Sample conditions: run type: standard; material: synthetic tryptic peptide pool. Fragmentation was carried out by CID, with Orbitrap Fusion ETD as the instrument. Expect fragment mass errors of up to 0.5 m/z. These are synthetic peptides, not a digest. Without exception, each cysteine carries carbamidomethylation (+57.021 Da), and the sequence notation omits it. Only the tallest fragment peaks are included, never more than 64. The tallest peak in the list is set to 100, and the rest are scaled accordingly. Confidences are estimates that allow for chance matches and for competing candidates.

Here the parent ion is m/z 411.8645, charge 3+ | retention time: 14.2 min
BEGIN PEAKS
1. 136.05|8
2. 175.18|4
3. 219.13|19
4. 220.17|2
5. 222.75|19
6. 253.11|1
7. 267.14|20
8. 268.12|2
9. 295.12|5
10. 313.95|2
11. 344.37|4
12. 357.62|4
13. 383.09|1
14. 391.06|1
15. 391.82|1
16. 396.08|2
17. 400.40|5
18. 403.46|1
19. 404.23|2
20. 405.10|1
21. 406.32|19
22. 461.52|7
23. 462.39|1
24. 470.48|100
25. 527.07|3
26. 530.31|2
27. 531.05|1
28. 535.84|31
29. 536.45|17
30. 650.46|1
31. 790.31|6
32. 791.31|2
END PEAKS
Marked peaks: y1 at 175.18, y3^2 at 222.75, y5^2 at 344.37, y7^2 at 470.48, y8^2 at 535.84, y8^3 at 357.62, b2 at 295.12, b6 at 790.31, a2 at 267.14, precursor-H2O^3 at 406.32, b6 isotope at 791.31
Call: YMDHNELRR
Reliability: very high, 98%
Next best: none
Modified residues: none | Elemental formula: C51H80N18O16S | Calculated mass: 1232.5720 Da | Bonds covered: 5 of 8 | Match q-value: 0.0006 | Precursor neutral mass: 1232.572 Da | Order not shown by the fragments: D3-H4, N5-E6, L7-R8